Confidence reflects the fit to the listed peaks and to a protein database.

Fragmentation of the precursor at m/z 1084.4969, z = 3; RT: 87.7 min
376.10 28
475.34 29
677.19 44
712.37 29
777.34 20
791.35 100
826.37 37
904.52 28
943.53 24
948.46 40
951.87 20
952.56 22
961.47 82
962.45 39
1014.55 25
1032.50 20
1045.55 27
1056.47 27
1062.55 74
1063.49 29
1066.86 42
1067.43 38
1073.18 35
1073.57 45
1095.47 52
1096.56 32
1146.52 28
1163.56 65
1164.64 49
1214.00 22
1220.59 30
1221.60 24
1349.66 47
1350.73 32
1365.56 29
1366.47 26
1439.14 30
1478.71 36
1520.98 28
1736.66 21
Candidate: NPPKPYEPQTFSDGTNEWTTGLNSDVGGSR
Match confidence: 90%
Chemical formula: C140H207N39O51
Precursor mass error: -3.5 ppm
Matched intensity: 64%
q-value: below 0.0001
Source protein: SAM domain-containing protein (AB1Y20_010436, A0AB34IPP8)
Protein positions: 175-204
Organism: Prymnesium parvum
Fragment ions:
- y4, 376.10
- y5, 475.34
- y7, 677.19
- y8, 791.35
- y9, 904.52
- y10, 961.47
- y11, 1062.55
- y12, 1163.56
- y13, 1349.66
- y14, 1478.71
- y23^2+, 1214.00
- y28^2+, 1520.98
- y28^3+, 1014.55
- b7, 826.37
- b17^2+, 951.87
- b19^2+, 1095.47
- b26^2+, 1439.14
- y12-NH3 or b20^2+, 1146.52
- y10 isotope, 962.45
- y11 isotope, 1063.49
- y12 isotope, 1164.64
- y13 isotope, 1350.73

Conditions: The sample derives from Prymnesium parvum. Recorded for this sample: strain: 12B1; material: lyophilized cell pellet; extract: tryptic peptides (urea/SDS lysate). Protease for the digest: trypsin. Spectra were recorded on Orbitrap Fusion using CID fragmentation. Fragment tolerance: 0.5 m/z.